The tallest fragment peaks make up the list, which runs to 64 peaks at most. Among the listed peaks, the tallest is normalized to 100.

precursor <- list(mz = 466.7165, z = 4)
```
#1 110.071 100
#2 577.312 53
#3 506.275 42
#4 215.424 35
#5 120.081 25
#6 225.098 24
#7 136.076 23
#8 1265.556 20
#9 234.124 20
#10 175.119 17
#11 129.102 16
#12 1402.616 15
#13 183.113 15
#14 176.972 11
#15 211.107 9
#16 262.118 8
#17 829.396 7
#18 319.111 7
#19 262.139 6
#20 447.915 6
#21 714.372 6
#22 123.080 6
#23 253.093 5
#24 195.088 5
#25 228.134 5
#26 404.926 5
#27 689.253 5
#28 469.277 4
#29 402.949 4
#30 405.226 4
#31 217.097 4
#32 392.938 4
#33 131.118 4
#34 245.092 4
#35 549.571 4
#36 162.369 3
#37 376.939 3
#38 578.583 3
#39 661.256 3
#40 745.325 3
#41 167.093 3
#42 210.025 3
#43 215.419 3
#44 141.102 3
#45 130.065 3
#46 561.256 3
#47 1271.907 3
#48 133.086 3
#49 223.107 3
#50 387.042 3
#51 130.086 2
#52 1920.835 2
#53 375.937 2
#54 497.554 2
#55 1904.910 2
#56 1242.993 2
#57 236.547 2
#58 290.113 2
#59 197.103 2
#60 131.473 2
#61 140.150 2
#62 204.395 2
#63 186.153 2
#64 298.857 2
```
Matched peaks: 175.119 [y1], 405.226 [y3], 506.275 [y4], 577.312 [y5], 714.372 [y6], 829.396 [y7], 561.256 [y9²⁺], 1265.556 [y11], 1402.616 [y12], 745.325 [y13²⁺], 228.134 [b2], 211.107 [b2-NH3], 167.093 [int(HG-CO)], 195.088 [int(HG)], 197.103 [int(SH-CO)], 225.098 [int(SH)], 234.124 [int(NF-CO)], 253.093 [int(DH)], 262.118 [int(NF)], 110.071 [imm. H], 120.081 [imm. F], 136.076 [imm. Y]
ID: LNFSHGSYEDHATMVR
ID confidence: almost certain, 99%
Chemical formula: C80H118N24O26S
Precursor neutral mass: 1862.837 Da
Stretches of unproven order: L1-N2, G6-S7, Y8-E9, M14-V15

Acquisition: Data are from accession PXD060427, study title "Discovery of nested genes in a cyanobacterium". The analysed material came from Synechocystis sp. PCC 6803. The sample: strain: PCC 6803 wild type; material: cells; genotype: wild type carrying rhamnose-inducible FLAG-tagged protein plasmid; medium: CD medium, high-density cultivation; time: 24 h after rhamnose induction; extract: anti-FLAG co-immunoprecipitation eluate. Digestion of the proteins employed trypsin. The instrument in this experiment was Q Exactive HF. The peak lists were processed by MaxQuant, which moves fragments of known charge to their 1+ m/z.